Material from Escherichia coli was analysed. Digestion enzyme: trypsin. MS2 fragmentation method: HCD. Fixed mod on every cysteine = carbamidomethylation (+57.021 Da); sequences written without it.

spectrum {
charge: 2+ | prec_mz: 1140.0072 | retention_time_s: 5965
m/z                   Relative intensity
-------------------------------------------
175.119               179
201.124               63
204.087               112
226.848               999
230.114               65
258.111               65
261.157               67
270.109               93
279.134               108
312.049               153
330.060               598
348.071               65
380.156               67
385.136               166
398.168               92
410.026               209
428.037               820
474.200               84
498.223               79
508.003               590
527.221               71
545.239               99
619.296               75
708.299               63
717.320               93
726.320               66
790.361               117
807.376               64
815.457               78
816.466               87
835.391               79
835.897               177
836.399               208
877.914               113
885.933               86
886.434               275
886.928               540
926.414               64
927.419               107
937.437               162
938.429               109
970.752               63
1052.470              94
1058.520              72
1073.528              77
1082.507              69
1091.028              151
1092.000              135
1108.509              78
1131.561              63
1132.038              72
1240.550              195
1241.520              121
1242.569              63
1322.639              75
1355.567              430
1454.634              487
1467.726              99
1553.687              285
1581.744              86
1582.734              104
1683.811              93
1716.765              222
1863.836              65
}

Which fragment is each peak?
175.119 → y1+
230.114 → a3+
258.111 → b3+
398.168 → b5-H2O+
545.239 → b6-H2O+
619.296 → y5+
708.299 → b7-H2O+
726.320 → b7+
790.361 → y7+
807.376 → b8-H2O+
937.437 → y8+
1240.550 → y11+
1355.567 → y12+
1454.634 → y13+
1716.765 → y15+
1863.836 → y16+

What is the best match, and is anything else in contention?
{"EGAASFYVVDTSDFGNSGNWR": "almost certain"}